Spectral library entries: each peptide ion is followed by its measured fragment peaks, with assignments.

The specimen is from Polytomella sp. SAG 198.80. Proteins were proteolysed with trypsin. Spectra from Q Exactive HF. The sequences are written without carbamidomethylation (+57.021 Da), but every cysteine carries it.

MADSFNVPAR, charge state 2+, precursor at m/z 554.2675
102.0556 <12>;
104.0532 <30> imm M;
110.0716 <30>;
115.0871 <27>;
120.0812 <86> imm F;
129.1026 <94>;
130.0679 <19>;
130.0871 <25>;
136.0759 <213>;
141.1020 <26>;
147.1129 <53>;
159.0919 <23>;
166.0859 <40>;
171.1130 <27>;
175.1147 <343>;
187.1058 <10>;
193.0974 <85>;
197.1286 <80>;
197.1646 <21>;
203.0853 <33> b2;
207.1126 <23>;
210.0256 <39>;
213.0864 <12>;
215.1395 <11>;
216.0986 <13>;
221.0926 <37>;
228.1351 <36>;
228.1712 <14>;
238.1178 <13>;
240.1351 <21>;
242.1504 <23>;
249.1602 <35>;
253.1200 <31>;
255.1096 <13>;
258.1443 <28>;
262.1201 <15>;
270.1807 <16>;
283.1439 <53>;
299.1716 <33>;
303.1779 <193>;
310.2130 <134>;
311.1378 <31>;
318.1104 <31> b3;
326.1825 <80> y3-NH3;
332.1609 <21>;
343.2097 <149> y3;
351.2044 <60>;
353.1736 <42>;
359.2653 <72>;
377.2017 <33>;
384.2978 <229>;
402.7248 <37>;
403.2309 <87>;
409.2807 <32>;
418.2036 <50>;
434.2131 <41>;
442.2769 <57> y4;
458.2034 <49>;
462.2382 <60>;
475.2230 <153>;
479.2620 <58>;
483.2424 <90>;
576.2745 <435>;
586.2560 <64>;
608.3043 <72>;
613.3669 <552>;
669.3243 <373>;
695.3260 <396>;
703.3824 <260> y6;
723.3388 <397>;
762.3729 <115>;
770.3804 <120>;
790.4186 <753> y7;
808.4210 <105>;
850.3967 <216>;
865.4373 <852>;
867.4124 <182>;
886.4081 <261>;
905.4456 <1000> y8;
958.4705 <162> y9-H2O;
976.4894 <729> y9
Conf.: near certain